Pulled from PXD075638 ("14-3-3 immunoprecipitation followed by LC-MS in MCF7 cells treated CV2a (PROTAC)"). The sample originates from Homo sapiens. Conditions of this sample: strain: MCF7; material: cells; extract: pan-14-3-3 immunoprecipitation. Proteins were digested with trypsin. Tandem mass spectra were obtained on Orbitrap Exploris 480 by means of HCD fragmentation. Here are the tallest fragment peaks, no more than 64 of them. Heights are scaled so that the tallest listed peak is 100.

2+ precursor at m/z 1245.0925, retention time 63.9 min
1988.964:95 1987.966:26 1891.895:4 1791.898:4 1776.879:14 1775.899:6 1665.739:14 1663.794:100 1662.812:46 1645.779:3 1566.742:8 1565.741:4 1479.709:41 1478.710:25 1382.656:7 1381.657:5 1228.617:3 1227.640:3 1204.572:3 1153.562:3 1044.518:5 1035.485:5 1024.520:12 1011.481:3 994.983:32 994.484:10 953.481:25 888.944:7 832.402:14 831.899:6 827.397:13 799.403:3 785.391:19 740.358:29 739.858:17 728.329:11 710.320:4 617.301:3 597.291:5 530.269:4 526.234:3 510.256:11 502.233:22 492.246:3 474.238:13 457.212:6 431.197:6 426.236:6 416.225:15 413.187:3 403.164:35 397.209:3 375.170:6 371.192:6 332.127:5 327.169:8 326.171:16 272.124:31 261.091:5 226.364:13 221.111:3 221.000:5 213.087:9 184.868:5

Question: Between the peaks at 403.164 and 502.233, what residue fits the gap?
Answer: A gap of 99.069 fits valine (V), residue mass 99.068.

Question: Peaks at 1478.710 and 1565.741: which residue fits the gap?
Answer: The gap equals 87.031 and corresponds to serine (S), which has a residue mass of 87.032.

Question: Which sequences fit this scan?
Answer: AAEMVPDLPSPPMEAPAPASNPSGR (0.99)

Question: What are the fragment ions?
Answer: [(272.124, "b(3)"), (326.171, "int(PDL)"), (327.169, "int(APAS)"), (332.127, "int(AEM)"), (375.170, "a(4)"), (403.164, "b(4)"), (413.187, "int(SPPM)"), (416.225, "y(4)"), (431.197, "int(AEMV)"), (457.212, "int(EMVP)"), (474.238, "a(5)"), (502.233, "b(5)"), (510.256, "int(PDLPS)"), (526.234, "int(PPMEA)"), (530.269, "y(5)"), (617.301, "y(6)"), (739.858, "y(15)²⁺"), (740.358, "y(15)²⁺ 13C"), (785.391, "y(8)"), (799.403, "a(8)"), (827.397, "b(8)"), (831.899, "y(17)²⁺"), (953.481, "y(10)"), (994.484, "y(20)²⁺"), (1011.481, "b(10)"), (1024.520, "y(11)"), (1153.562, "y(12)"), (1381.657, "y(14)"), (1382.656, "y(14) 13C"), (1478.710, "y(15)"), (1479.709, "y(15) 13C"), (1565.741, "y(16)"), (1645.779, "y(17)-NH3"), (1987.966, "y(20)")]

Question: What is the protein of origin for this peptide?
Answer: TOM1-like protein 2 (TOM1L2, Q6ZVM7), residues 470 to 494.

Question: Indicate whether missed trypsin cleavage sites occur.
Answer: No, none.

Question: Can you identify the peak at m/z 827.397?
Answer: That's b(8) at m/z 827.397, in other words the first 8 residues (AAEMVPDL), charge 1+.

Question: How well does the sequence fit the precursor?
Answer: m/z (calc) = 1245.0936; error = -0.9 ppm.